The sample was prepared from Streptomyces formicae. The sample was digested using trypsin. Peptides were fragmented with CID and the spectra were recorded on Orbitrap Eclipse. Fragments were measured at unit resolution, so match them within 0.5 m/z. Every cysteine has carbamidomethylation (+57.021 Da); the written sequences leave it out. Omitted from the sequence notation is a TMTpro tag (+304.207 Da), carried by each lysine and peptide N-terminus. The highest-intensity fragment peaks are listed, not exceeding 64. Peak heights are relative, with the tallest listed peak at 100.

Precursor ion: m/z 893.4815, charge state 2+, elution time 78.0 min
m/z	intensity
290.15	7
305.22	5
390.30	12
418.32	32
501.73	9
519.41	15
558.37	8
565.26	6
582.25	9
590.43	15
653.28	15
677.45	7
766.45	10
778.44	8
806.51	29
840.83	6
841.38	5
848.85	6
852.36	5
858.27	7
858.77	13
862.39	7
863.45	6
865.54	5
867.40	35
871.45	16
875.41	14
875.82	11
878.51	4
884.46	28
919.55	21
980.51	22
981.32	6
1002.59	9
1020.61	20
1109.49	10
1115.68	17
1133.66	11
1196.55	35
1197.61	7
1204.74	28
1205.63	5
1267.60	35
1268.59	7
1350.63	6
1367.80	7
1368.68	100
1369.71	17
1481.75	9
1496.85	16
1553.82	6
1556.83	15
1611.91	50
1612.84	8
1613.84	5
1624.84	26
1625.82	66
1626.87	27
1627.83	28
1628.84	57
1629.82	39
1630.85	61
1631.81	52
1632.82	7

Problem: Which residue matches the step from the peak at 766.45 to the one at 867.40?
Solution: Here the gap is 100.95, a match for threonine (T) with its residue mass of 101.05.

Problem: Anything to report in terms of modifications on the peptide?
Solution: No, none to report.

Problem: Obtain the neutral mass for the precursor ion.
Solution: Applying (m/z − 1.00728) × 2 yields 1784.948 Da.

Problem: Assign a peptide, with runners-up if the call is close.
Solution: LTASELTLAYEDR
Assignment confidence: 99%

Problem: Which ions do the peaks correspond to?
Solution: y2 290.15; y4 582.25; y5 653.28; y6 766.45; y7 867.40; y8 980.51; y9 1109.49; y10 1196.55; y11 1267.60; y12 1368.68; b1 418.32; b2 519.41; b3 590.43; b4 677.45; b5 806.51; b6 919.55; b7 1020.61; b8 1133.66; b9 1204.74; b10 1367.80; b11 1496.85; b12 1611.91; y4-17 565.26; y12-18 1350.63; b7-18 1002.59; b8-18 1115.68; a1 390.30; a5 778.44; p-18^2 884.46; y8 iso1 981.32; y10 iso1 1197.61; b9 iso1 1205.63; y11 iso1 1268.59; y12 iso1 1369.71; b12 iso1 1612.84